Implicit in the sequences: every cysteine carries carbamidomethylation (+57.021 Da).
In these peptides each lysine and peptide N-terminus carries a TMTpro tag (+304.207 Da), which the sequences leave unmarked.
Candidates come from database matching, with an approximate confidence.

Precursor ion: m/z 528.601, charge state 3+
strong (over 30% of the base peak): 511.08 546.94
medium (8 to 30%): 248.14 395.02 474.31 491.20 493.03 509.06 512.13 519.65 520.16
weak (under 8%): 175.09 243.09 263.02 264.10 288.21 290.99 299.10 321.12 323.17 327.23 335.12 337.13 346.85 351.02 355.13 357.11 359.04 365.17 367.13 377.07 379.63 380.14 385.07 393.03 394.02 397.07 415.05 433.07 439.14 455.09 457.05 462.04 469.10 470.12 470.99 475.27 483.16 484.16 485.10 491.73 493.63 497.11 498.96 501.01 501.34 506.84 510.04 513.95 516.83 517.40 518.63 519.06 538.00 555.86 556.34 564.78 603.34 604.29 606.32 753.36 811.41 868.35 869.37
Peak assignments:
- y4, 474.31
- y5 +E, 603.34
- b3 +DGE, 606.32
- b5 +FD, 868.35
- b6^2 +L, 491.20
- b7-H2O^2, 546.94
- b5+i, 869.37
Top candidate: DGEFDLEPTTR
Reliability: 90%
Molecular formula: C62[13C]7H107N15[15N]2O25
Cleavages seen: 4 of 10
Taxon: Streptomyces formicae
Measured neutral mass: 1582.781 Da
Residues whose order the peaks leave open: D1-E3, F4-D5, P8-R11

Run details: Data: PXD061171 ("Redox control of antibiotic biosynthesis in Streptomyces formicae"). organism=Streptomyces formicae. Sample details: material: whole-cell biomass; medium: SFM agar; time: 5 days growth. For digestion, trypsin was used. The spectra come from Orbitrap Eclipse, and fragmentation was by CID. Fragments were measured at unit resolution, so match them within 0.5 m/z.